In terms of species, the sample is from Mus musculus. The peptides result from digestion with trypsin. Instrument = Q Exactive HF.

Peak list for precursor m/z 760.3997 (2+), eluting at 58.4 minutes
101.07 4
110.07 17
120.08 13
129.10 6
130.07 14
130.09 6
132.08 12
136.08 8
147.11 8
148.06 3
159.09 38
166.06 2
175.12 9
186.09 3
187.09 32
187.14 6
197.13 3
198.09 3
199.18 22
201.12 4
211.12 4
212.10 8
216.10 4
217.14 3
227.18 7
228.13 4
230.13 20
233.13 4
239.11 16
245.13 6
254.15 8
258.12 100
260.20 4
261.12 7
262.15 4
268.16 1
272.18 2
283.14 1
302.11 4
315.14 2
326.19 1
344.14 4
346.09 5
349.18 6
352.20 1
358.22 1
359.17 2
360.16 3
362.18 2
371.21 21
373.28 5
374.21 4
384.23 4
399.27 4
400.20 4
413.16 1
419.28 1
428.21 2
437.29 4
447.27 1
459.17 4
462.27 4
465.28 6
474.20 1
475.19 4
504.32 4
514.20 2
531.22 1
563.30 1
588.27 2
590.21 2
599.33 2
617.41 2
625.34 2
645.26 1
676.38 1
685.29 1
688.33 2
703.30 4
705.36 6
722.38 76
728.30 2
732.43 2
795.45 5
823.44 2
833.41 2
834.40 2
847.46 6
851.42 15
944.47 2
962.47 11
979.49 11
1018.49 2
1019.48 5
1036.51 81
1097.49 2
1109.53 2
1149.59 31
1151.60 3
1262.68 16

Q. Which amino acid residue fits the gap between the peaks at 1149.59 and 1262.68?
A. The gap amounts to 113.09; the matching residue is leucine or isoleucine (L/I) at residue mass 113.08.

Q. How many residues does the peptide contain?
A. It contains 13 residues.

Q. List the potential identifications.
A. AWLLGQEPYLSSR 0.99

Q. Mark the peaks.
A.
175.12  y1
262.15  y2
349.18  y3
462.27  y4
722.38  y6
851.42  y7
979.49  y8
1036.51  y9
1149.59  y10
1262.68  y11
258.12  b2
371.21  b3
705.36  y6-NH3
833.41  y7-H2O
834.40  y7-NH3
1018.49  y9-H2O
1019.48  y9-NH3
230.13  a2
186.09  int GQ
199.18  int LL-CO
201.12  int LS
227.18  int LL
233.13  int PY-CO
261.12  int PY
374.21  int PYL
428.21  int LGQE
101.07  imm Q
136.08  imm Y
159.09  imm W

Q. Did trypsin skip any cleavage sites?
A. None present.

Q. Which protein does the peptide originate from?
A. Spectrin beta chain, non-erythrocytic 1 (Sptbn1, Q62261), residues 2031 to 2043.

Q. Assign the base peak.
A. That peak, m/z 258.12, is b2: the first 2 residues (AW), charge 1+.